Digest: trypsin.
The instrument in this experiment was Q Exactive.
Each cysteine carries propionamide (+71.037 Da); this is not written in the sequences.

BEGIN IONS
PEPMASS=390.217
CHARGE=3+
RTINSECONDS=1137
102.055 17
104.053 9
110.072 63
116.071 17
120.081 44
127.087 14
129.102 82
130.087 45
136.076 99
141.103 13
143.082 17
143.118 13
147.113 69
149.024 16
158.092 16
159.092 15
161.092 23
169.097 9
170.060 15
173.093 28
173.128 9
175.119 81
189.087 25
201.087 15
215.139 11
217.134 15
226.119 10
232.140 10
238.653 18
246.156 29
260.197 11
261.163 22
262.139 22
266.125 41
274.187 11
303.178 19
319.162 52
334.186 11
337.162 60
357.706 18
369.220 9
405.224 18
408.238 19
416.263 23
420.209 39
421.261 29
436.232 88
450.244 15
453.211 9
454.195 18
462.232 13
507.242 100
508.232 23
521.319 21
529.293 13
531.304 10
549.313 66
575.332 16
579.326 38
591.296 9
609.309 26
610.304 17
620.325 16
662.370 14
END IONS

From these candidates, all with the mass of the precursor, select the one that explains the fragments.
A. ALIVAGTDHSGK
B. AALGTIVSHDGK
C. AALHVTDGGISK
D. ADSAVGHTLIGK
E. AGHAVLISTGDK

E, peptide AGHAVLISTGDK.

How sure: near certain
Identified fragments:
147.113 → y1
262.139 → y2
319.162 → y3
420.209 → y4
507.242 → y5
620.325 → y6
266.125 → b3
337.162 → b4
436.232 → b5
549.313 → b6
129.102 → y1-H2O
130.087 → y1-NH3
531.304 → b6-H2O
408.238 → a5
521.319 → a6
110.072 → imm(H)